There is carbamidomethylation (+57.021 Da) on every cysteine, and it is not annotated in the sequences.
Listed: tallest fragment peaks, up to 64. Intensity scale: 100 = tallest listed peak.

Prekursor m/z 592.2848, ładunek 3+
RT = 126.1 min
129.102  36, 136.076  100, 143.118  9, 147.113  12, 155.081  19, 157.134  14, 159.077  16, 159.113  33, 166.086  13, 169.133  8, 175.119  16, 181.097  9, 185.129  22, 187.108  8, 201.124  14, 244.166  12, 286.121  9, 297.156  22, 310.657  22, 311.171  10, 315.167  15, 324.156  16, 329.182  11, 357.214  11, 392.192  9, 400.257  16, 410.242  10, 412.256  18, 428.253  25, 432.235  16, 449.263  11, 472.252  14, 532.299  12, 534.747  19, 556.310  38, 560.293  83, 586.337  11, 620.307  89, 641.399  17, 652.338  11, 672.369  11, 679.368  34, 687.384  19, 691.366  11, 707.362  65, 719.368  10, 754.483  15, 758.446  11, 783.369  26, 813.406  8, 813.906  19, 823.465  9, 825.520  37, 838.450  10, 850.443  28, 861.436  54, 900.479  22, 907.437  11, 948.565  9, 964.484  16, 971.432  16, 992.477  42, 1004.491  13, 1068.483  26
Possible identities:
1) RFQQFPGMYPTM[Oxidation]AGK (99%)
Elemental formula: C80H119N21O21S2
Monoisotopic mass: 1773.8331 Da
Error: -0.3 ppm
Intensity explained: 57%
Cleavages seen: 8 of 14
Residues the ladder does not order: R1-Q3, P10-G14
Peak identities: {"y1-H2O": 129.10, "imm. Y": 136.08, "y1": 147.11, "PG internal": 155.08, "y2-NH3": 187.11, "PGM internal": 286.12, "y6 2+": 310.66, "y7 2+": 392.19, "b3": 432.24, "a4": 532.30, "y10 2+": 534.75, "y6-CH4SO": 556.31, "b4": 560.29, "y6": 620.31, "a5": 679.37, "b5": 707.36, "y7-CH4SO": 719.37, "y7": 783.37, "b7": 861.44, "y9-CH4SO": 907.44, "a8": 964.48, "y9": 971.43, "b8": 992.48, "y10-CH4SO": 1004.49, "y10": 1068.48}

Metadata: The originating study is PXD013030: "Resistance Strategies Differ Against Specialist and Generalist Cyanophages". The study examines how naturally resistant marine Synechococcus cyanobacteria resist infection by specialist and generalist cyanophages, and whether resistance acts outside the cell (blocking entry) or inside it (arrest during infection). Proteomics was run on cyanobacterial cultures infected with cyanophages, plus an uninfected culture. The sample: organism: Synechococcus; treatment: uninfected. Digestion of the proteins employed trypsin. Acquisition: HCD on Q Exactive.